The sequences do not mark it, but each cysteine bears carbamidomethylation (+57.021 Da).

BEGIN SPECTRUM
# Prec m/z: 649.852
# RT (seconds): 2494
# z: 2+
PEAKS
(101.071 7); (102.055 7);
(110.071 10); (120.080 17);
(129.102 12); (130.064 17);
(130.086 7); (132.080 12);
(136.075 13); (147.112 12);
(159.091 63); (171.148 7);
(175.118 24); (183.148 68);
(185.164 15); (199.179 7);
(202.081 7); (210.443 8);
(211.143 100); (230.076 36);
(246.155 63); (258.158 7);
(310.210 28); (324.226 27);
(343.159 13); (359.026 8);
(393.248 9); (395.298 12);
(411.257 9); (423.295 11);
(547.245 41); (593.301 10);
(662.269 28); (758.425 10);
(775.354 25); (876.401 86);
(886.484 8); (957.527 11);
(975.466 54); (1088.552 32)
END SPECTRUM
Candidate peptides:
1. LPLVTIDGEDAR, probability 99%
Theoretical neutral mass: 1297.6878 Da; Bonds covered: 9 of 11; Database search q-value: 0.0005; Measured neutral mass: 1297.689 Da; Order not fixed by the main ion series: G8-D10
Identified fragments: {"immonium E": 102.055, "y1": 175.118, "a2": 183.148, "b2": 211.143, "y2": 246.155, "int(PLV)": 310.210, "b3": 324.226, "a4": 395.298, "int(PLVT)": 411.257, "b4": 423.295, "y5": 547.245, "y11^2+": 593.301, "y6": 662.269, "y7": 775.354, "y8": 876.401, "y9": 975.466, "y10": 1088.552}

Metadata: The digesting enzyme was trypsin. The instrument used was Q Exactive HF-X.